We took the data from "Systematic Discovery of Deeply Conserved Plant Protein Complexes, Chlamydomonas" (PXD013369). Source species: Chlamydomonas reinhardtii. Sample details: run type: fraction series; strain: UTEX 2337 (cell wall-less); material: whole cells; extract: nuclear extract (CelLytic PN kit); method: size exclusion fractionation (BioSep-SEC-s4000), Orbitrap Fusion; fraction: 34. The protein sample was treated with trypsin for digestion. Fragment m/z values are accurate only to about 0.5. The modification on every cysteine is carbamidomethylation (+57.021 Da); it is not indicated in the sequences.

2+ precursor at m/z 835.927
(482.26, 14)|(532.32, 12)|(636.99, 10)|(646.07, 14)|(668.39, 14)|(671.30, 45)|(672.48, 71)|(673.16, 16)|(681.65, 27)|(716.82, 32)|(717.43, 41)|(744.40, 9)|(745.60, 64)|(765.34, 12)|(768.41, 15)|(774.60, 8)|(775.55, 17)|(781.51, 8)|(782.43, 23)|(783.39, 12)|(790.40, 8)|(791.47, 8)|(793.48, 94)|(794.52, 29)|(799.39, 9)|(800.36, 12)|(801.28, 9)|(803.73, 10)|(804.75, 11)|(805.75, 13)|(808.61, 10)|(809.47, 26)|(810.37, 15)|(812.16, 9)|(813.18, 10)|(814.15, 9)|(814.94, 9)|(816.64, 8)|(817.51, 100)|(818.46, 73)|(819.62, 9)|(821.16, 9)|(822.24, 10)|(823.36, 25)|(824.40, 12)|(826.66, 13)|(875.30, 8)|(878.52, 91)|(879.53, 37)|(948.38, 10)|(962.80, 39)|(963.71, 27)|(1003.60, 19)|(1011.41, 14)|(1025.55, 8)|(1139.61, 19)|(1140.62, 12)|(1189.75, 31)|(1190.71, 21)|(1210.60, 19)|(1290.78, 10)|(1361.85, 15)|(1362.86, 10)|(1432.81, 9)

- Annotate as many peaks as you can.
  y5 = 482.26 | b5 = 532.32 | y6 = 668.39 | b8-H2O = 775.55 | y7 = 781.51 | b8 = 793.48 | b8 iso1 = 794.52 | y8 = 878.52 | y8 iso1 = 879.53 | b10 = 1003.60 | y9 = 1025.55 | y11 = 1139.61 | y11 iso1 = 1140.62 | b11 = 1189.75 | b11 iso1 = 1190.71 | y12 = 1210.60 | b12 = 1290.78 | b13 = 1361.85 | b13 iso1 = 1362.86 | b14 = 1432.81

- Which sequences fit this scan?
  LYALAGGFPLWTAAGY - 0.99

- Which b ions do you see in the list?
  b5, b8, b10, b11, b12, b13 and b14.

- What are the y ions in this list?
  y5, y6, y7, y8, y9, y11 and y12.